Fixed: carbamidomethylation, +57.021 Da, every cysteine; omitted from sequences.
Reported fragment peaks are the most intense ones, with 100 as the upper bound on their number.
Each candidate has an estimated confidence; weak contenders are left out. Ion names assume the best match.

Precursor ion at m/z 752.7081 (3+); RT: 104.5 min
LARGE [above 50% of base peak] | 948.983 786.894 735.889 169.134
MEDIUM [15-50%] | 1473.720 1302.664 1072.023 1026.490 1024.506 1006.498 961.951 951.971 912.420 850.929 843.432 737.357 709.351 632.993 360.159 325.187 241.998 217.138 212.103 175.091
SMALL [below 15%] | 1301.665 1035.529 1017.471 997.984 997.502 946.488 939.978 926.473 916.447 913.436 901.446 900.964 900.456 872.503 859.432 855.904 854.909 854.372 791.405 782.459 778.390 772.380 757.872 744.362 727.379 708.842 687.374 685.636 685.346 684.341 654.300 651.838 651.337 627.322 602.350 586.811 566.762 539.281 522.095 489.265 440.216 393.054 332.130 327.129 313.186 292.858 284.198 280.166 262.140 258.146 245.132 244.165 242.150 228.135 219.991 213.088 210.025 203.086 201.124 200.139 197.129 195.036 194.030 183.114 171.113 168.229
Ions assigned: 872.503 = y8; 586.811 = y10++ +HY; 1301.665 = y11 +E; 651.337 = y11++; 708.842 = y12++ +N[Deamidated]; 1473.720 = y13 +G; 737.357 = y13++; 786.894 = y14++ +V; 843.432 = y15++ +I; 900.456 = y16++ +N; 948.983 = y17++ +P; 632.993 = y17+++; 1006.498 = y18++ +D; 1072.023 = y19++ +M; 245.132 = b2 +IM; 360.159 = b3 +D; 684.341 = b6 +PNI; 913.436 = b16++; 258.146 = y2-NH3; 778.390 = y14-NH3++; 939.978 = y17-H2O++; 997.502 = y18-H2O++; 997.984 = y18-NH3++; 217.138 = a2; 171.113 = internal-VA; 200.139 = internal-NI-CO; 212.103 = internal-PN; 213.088 = internal-DP; 228.135 = internal-NI; 325.187 = internal-PNI; 327.129 = internal-DPN; 440.216 = internal-DPNI; 900.964 = y16++ 13C
Top candidate: IMDPNIVGN[Deamidated]EHYDVARGVQK
Assignment confidence: 98%
Competing matches: -
Precursor mass error: +0.9 ppm
Cleavages seen: 12 of 19
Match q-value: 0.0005
Organism: Mus musculus
Precursor neutral mass: 2255.102 Da
Residues whose order the peaks leave open: H11-Y12, D13-R16, G17-K20

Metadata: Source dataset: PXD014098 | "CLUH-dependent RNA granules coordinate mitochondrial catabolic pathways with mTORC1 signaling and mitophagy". This one is from Mus musculus. Recorded for this sample: material: primary hepatocytes; genotype: liver-specific Cluh knockout. Proteolytic enzyme: trypsin. The fragmentation method was HCD, and the measurements were made on Q Exactive.